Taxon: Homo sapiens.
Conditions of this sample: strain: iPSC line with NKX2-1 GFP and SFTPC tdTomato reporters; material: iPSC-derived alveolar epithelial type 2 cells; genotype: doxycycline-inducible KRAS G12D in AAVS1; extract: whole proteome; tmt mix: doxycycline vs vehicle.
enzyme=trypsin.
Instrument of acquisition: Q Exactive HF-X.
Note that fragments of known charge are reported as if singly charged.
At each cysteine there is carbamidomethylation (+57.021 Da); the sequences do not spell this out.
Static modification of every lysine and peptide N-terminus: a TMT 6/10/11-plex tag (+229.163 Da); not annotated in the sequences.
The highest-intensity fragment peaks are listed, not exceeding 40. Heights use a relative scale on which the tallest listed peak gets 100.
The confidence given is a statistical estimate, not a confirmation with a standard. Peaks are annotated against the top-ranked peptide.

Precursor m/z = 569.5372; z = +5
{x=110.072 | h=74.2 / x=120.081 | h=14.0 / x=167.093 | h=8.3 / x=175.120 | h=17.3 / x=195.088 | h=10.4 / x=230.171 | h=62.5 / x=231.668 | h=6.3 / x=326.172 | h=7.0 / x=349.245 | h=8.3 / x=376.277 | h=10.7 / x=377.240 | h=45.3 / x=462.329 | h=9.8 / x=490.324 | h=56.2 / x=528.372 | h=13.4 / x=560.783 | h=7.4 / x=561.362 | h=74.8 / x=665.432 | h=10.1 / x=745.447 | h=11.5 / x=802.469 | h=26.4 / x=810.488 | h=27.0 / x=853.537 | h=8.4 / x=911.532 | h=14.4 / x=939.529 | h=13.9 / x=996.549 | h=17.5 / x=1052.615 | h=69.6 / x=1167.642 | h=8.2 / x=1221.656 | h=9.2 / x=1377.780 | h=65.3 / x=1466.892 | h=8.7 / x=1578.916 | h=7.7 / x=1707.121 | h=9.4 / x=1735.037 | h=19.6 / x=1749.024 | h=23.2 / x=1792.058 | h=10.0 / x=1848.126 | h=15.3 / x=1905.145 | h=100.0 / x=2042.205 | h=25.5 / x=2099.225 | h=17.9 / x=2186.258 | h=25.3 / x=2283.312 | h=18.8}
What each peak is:
- y1, 175.120
- y4, 810.488
- y6, 1052.615
- y7, 1167.642
- y9, 1377.780
- y10, 1735.037
- y11, 1848.126
- y13, 2042.205
- y14, 2099.225
- y15, 2186.258
- y16, 2283.312
- b1, 377.240
- b2, 490.324
- b3, 561.362
- b5, 745.447
- b6, 802.469
- b7, 939.529
- b8, 996.549
- b10, 1466.892
- b13, 1792.058
- b14, 1905.145
- a1, 349.245
- a2, 462.329
- a7, 911.532
- internal GH-CO, 167.093
- internal GH, 195.088
- internal PLD, 326.172
- internal GLK, 528.372
- internal HGLK, 665.432
- imm H, 110.072
- imm F, 120.081
- whole tag, 230.171
What it could be:
#1 FIAPSGHGLKPLDIEFMKR	99%
Mods: only the fixed ones | Formula: C124[13C]12H218N29[15N]3O31S | Error: -0.1 ppm | Matched intensity: 92% | From protein: Septin-7 (SEPTIN7, Q16181) | Residues: 164-182 | Measured neutral mass: 2842.650 Da | Residues whose order the peaks leave open: P11-L12, F16-K18